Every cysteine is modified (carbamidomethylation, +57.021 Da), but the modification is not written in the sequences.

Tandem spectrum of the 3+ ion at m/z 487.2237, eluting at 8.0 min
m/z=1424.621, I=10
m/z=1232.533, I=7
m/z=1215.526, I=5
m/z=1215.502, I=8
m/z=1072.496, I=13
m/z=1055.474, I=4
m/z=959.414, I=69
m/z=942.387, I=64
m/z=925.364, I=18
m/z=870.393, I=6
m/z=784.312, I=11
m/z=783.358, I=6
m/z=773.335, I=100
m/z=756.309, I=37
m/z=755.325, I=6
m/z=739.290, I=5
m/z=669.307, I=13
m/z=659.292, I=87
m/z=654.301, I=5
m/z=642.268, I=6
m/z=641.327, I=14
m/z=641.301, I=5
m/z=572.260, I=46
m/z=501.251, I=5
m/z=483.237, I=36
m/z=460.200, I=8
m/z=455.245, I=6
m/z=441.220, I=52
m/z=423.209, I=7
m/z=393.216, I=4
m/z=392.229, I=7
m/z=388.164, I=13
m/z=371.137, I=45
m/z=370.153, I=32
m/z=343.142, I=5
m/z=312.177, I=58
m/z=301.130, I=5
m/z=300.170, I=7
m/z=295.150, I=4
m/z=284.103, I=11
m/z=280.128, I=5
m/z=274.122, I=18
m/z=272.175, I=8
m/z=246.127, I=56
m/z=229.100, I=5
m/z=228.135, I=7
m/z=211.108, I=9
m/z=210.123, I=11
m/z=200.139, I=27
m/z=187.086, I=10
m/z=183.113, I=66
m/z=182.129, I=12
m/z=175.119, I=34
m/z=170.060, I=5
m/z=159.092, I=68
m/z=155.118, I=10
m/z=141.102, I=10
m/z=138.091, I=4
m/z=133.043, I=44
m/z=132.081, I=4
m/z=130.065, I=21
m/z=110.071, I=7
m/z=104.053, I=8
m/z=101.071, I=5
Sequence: QVCLWNSMEHR (prob. 0.99)
Theoretical neutral mass: 1458.6496 Da
Mass error: -0.3 ppm
Matched intensity: 79%
Backbone bonds with an ion: 9 of 10
Observed mass: 1458.649 Da
Order not shown by the fragments: Q1-V2
Ions assigned:
m/z=1424.621, I=10 unassigned
m/z=1232.533, I=7 y9
m/z=1215.526, I=5 unassigned
m/z=1215.502, I=8 y9-NH3
m/z=1072.496, I=13 y8
m/z=1055.474, I=4 y8-NH3
m/z=959.414, I=69 y7
m/z=942.387, I=64 y7-NH3
m/z=925.364, I=18 unassigned
m/z=870.393, I=6 b7-H2O
m/z=784.312, I=11 unassigned
m/z=783.358, I=6 b6-H2O
m/z=773.335, I=100 y6
m/z=756.309, I=37 y6-NH3
m/z=755.325, I=6 y6-H2O
m/z=739.290, I=5 unassigned
m/z=669.307, I=13 unassigned
m/z=659.292, I=87 y5
m/z=654.301, I=5 unassigned
m/z=642.268, I=6 y5-NH3
m/z=641.327, I=14 unassigned
m/z=641.301, I=5 unassigned
m/z=572.260, I=46 y4
m/z=501.251, I=5 b4
m/z=483.237, I=36 b4-H2O
m/z=460.200, I=8 internal-CLW
m/z=455.245, I=6 unassigned
m/z=441.220, I=52 y3
m/z=423.209, I=7 y3-H2O
m/z=393.216, I=4 unassigned
m/z=392.229, I=7 unassigned
m/z=388.164, I=13 b3
m/z=371.137, I=45 b3-NH3
m/z=370.153, I=32 b3-H2O
m/z=343.142, I=5 unassigned
m/z=312.177, I=58 y2
m/z=301.130, I=5 internal-WN
m/z=300.170, I=7 internal-LW
m/z=295.150, I=4 y2-NH3
m/z=284.103, I=11 unassigned
m/z=280.128, I=5 unassigned
m/z=274.122, I=18 internal-CL
m/z=272.175, I=8 internal-LW-CO
m/z=246.127, I=56 internal-CL-CO
m/z=229.100, I=5 unassigned
m/z=228.135, I=7 b2
m/z=211.108, I=9 b2-NH3
m/z=210.123, I=11 b2-H2O
m/z=200.139, I=27 a2
m/z=187.086, I=10 unassigned
m/z=183.113, I=66 unassigned
m/z=182.129, I=12 unassigned
m/z=175.119, I=34 y1
m/z=170.060, I=5 unassigned
m/z=159.092, I=68 W immonium
m/z=155.118, I=10 unassigned
m/z=141.102, I=10 unassigned
m/z=138.091, I=4 unassigned
m/z=133.043, I=44 C(cam) immonium
m/z=132.081, I=4 unassigned
m/z=130.065, I=21 unassigned
m/z=110.071, I=7 H immonium
m/z=104.053, I=8 M immonium
m/z=101.071, I=5 a1

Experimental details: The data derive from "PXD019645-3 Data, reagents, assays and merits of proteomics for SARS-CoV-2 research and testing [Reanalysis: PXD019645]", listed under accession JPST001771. Sample conditions: material: cells. Digestion was done with trypsin. Spectra were acquired on Orbitrap Fusion Lumos.